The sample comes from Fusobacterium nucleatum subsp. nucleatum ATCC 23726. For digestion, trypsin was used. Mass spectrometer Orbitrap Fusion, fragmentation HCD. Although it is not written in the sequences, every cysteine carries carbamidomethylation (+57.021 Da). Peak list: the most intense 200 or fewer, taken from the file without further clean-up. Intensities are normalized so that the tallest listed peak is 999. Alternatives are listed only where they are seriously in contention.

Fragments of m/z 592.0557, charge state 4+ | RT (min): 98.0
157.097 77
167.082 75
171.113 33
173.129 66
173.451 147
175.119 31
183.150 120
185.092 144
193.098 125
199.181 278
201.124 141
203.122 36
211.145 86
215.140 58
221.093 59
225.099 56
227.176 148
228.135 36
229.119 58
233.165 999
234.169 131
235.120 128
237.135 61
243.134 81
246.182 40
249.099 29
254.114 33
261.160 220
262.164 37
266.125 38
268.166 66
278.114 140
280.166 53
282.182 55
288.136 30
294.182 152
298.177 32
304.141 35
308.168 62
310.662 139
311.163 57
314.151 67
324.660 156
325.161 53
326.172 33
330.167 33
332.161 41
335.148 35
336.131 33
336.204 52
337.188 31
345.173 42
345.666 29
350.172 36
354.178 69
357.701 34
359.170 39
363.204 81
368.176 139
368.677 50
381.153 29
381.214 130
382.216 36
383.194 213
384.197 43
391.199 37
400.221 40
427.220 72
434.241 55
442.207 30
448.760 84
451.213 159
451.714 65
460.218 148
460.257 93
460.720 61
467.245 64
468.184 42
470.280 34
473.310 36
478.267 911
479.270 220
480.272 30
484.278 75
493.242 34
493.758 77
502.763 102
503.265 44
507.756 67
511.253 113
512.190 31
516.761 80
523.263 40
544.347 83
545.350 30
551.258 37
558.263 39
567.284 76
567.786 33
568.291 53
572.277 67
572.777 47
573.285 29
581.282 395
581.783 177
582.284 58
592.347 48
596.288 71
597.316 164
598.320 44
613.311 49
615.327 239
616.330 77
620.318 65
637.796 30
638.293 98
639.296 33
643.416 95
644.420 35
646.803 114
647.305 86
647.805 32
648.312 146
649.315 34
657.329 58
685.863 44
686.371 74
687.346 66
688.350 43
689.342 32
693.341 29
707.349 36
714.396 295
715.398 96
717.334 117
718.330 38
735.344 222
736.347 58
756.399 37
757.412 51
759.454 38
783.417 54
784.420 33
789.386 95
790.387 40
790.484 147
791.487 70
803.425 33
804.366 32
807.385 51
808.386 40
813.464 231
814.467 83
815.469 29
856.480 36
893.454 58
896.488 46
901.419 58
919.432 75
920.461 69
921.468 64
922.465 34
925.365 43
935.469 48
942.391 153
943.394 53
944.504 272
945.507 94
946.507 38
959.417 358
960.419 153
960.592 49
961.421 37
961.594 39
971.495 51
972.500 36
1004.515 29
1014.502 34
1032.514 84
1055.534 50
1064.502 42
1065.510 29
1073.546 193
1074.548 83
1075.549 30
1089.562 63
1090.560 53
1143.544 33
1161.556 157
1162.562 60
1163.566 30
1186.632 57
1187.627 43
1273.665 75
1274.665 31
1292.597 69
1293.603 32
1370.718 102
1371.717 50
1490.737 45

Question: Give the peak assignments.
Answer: 294.182: y2 +FK, 381.214: y3 +S, 478.267: y4 +P, 615.327: y5 +H, 308.168: y5++, 714.396: y6 +V, 357.701: y6++, 813.464: y7 +V, 944.504: y8 +M, 1073.546: y9 +E, 1186.632: y10 +L, 1273.665: y11 +S, 1370.718: y12 +P, 685.863: y12++, 261.160: b2 +LF, 363.204: y3-H2O, 460.257: y4-H2O, 597.316: y5-H2O, 1055.534: y9-H2O, 935.469: b17-H2O++, 233.165: a2, 157.097: SP-CO internal, 167.082: SP-H2O internal, 171.113: GL internal, 173.129: SL-CO internal, 185.092: SP internal, 201.124: SL internal, 215.140: LE-CO internal, 225.099: HS internal, 229.119: LD internal, 235.120: HP internal, 237.135: VH internal, 243.134: LE internal, 266.125: QH internal, 268.166: PGL internal, 280.166: PSL-H2O internal, 298.177: PSL internal, 314.151: PSF-H2O internal, 330.167: SLE internal, 332.161: PSF internal, 336.204: VVH internal, 381.153: DQH internal, 383.194: PGLD internal, 427.220: PSLE internal, 467.245: MVVH internal, 468.184: DQHS internal, 511.253: PGLDQ internal, 558.263: PSLEM internal, 648.312: PGLDQH internal, 657.329: PSLEMV internal, 234.169: a2 M+1, 262.164: b2 M+1, 382.216: y3 M+1, 384.197: PGLD internal M+1, 479.270: y4 M+1, 480.272: y4 M+2, 598.320: y5-H2O M+1, 616.330: y5 M+1, 649.315: PGLDQH internal M+1, 715.398: y6 M+1, 814.467: y7 M+1, 815.469: y7 M+2, 945.507: y8 M+1, 946.507: y8 M+2, 1074.548: y9 M+1, 1075.549: y9 M+2, 1187.627: y10 M+1, 1274.665: y11 M+1, 1371.717: y12 M+1

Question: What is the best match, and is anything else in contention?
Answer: LFPGLDQHSPSLEMVVHPSFK [confident]
Probable second peptide in the scan: KWADSVISTGLQYRF/3 at m/z 590.98, with 613.311: y4, 687.346: b6, 783.417: y6, 971.495: y8